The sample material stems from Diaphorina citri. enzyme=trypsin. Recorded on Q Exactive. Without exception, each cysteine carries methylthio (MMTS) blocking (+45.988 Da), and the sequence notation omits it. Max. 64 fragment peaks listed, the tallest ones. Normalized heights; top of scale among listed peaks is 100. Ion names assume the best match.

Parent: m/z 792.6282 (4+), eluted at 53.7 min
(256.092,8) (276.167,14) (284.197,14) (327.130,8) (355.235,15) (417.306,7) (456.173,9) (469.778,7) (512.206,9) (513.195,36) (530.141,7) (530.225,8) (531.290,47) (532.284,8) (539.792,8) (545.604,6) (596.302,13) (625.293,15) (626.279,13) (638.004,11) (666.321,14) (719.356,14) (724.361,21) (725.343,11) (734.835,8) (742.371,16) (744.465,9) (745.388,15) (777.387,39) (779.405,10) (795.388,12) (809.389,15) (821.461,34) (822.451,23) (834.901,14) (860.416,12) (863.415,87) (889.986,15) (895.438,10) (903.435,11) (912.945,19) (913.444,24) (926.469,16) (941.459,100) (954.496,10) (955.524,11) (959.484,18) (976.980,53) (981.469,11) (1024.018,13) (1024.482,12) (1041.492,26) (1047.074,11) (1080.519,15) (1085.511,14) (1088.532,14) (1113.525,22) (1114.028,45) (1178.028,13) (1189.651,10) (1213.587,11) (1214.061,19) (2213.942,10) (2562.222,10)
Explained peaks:
y18^2: 941.46
y16^2: 863.42
y19^2: 976.98
y5: 531.29
y22^2 isotope: 1114.03
y14^2: 777.39
b5-NH3: 513.20
y20^2: 1041.49
y17^2 isotope: 913.44
y22^2: 1113.53
b7-H2O: 724.36
y17^2: 912.95
b7: 742.37
y24^3: 809.39
b6-H2O: 625.29
y7: 745.39
y15^2: 834.90
b22-NH3^2: 1088.53
int. LVA: 284.20
b6-NH3: 626.28
y23^2: 1178.03
y8: 860.42
b8-H2O: 795.39
b7-NH3: 725.34
b10-H2O: 981.47
b5-H2O: 512.21
b5: 530.23
Peptide: QTANDLVAEGSEAGVGDATHLRDDVDGLGER
ID confidence: probable
PTMs: none; Precursor error: +2.3 ppm; Explained intensity: 61%; Bonds covered: 14 of 30; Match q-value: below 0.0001; Protein: LOW QUALITY PROTEIN: microtubule-actin cross-linking factor 1, isoforms 1/2/3/5 (LOC103512109, A0A3Q0J321); Location: 5786-5816; Taxon: Diaphorina citri; Order taken from the database: Q1-D5, L6-V7, G10-S11, A18-D23, V25-D26, G27-R31